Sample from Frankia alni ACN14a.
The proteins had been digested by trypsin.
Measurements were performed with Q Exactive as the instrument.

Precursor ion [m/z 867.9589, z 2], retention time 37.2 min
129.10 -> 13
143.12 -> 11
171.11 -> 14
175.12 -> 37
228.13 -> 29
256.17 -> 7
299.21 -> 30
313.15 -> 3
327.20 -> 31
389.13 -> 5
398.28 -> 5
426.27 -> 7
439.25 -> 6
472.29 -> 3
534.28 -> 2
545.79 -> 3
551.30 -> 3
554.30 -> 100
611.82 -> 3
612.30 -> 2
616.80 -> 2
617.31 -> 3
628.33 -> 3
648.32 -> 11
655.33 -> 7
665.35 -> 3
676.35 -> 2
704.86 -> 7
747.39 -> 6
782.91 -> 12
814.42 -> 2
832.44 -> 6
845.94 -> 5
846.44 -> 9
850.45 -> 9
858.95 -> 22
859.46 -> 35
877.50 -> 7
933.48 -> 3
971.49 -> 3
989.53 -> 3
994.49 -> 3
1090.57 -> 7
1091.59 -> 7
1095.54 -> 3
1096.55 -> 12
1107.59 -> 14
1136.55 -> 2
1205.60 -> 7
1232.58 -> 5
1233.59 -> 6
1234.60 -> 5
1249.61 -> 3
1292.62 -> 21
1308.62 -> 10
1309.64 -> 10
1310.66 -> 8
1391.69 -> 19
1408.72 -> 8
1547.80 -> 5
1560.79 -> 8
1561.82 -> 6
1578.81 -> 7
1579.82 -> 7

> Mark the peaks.
143.12: a2
171.11: b2
175.12: y1
228.13: b3
256.17: internal-VGV
299.21: a4
327.20: b4
398.28: a5
426.27: b5
534.28: y4-NH3
545.79: y9-NH3++
551.30: y4
554.30: y9++
611.82: y10++
628.33: b7
648.32: y5-NH3
655.33: y11++
665.35: y5
704.86: y12++
747.39: y6-NH3
782.91: y14++
832.44: y15++
858.95: p-H2O++
859.46: p-NH3++
877.50: y7
971.49: b10
989.53: y8-NH3
1090.57: y9-NH3
1107.59: y9
1205.60: y10-NH3
1292.62: y11-NH3
1309.64: y11
1391.69: y12-NH3
1408.72: y12
1547.80: y14-NH3
1560.79: b15

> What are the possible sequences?
AVGVVSDTELVNGYRR
How sure: 0.99

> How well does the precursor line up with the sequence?
The expected m/z is 867.9603, making the error -1.6 ppm.